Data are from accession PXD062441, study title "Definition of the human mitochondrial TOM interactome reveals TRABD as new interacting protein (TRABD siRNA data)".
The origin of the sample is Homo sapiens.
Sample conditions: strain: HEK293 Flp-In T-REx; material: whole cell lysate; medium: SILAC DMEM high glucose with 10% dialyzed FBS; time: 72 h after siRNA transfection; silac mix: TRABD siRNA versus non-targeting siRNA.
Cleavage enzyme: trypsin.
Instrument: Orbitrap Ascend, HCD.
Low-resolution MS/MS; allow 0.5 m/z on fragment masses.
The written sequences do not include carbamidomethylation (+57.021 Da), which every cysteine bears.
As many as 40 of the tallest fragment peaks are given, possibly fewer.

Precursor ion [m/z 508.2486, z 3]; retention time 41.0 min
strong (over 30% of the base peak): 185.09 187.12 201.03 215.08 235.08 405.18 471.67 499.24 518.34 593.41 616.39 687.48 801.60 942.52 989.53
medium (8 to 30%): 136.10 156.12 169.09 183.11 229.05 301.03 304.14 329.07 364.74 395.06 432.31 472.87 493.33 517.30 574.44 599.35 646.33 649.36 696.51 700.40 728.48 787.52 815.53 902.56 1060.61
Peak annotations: imm Y = 136.10, y1 = 185.09, a2 = 201.03, b2 = 229.05, y3 = 405.18, y11+++ = 432.31, y4 = 518.34, y10++ = 599.35, y5 = 649.36, y12-H2O++ = 696.51, y8 = 989.53, y9 = 1060.61
Peptide call: IDPHAPNEMLYGR[Label:13C(6)15N(4)]
How sure: 0.99
Formula: C60[13C]6H101N15[15N]4O20S
Mass error: -2.2 ppm
Measured neutral mass: 1521.724 Da
Stretches of unproven order: I1-D2, P6-E8, Y11-G12